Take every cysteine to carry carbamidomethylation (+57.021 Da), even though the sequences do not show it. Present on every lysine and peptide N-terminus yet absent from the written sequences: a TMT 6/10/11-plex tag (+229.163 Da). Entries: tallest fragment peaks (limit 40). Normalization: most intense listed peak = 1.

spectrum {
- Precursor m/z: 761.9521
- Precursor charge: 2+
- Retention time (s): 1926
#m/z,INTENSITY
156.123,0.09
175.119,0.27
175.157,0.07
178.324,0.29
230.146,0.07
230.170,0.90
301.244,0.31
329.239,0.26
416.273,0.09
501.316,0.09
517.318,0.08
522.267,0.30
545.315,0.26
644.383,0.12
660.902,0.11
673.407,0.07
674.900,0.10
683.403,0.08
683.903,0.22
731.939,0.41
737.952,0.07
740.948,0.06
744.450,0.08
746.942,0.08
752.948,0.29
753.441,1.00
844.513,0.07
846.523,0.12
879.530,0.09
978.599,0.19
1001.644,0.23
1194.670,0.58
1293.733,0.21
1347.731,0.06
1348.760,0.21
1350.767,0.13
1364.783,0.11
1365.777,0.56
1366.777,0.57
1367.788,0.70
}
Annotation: 175.12 = y1 | 522.27 = y4 | 879.53 = y5 | 978.60 = y6 | 1194.67 = y8 | 329.24 = b1 | 416.27 = b2 | 545.32 = b3 | 644.38 = b4 | 1001.64 = b5 | 674.90 = b8²⁺ | 301.24 = a1 | 517.32 = a3 | 752.95 = precursor-H2O²⁺ | 753.44 = precursor-NH3²⁺ | 673.41 = int. SEVK | 230.17 = tag ion
Call: VSEVKPSYR (almost certain)
PTMs: only the fixed ones; Calculated mass: 1521.8921 Da; Precursor mass error: -1.6 ppm; Matched intensity: 54%; Bonds covered: 6 of 8; From protein: Transcriptional regulator protein Pur-beta (PURB, Q96QR8); Protein positions: 247-255; Organism: Homo sapiens; Precursor neutral mass: 1521.890 Da; Order not fixed by the main ion series: P6-Y8

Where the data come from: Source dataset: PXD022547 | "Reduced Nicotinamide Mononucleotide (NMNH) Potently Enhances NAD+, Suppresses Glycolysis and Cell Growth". Derived from Homo sapiens. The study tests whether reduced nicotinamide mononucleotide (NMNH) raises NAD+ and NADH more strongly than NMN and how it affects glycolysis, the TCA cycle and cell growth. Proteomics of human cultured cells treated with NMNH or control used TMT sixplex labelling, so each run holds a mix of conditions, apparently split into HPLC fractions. Sample details: material: cultured cells. Proteolysis: trypsin. The fragmentation method was HCD, and the measurements were made on Orbitrap Fusion Lumos.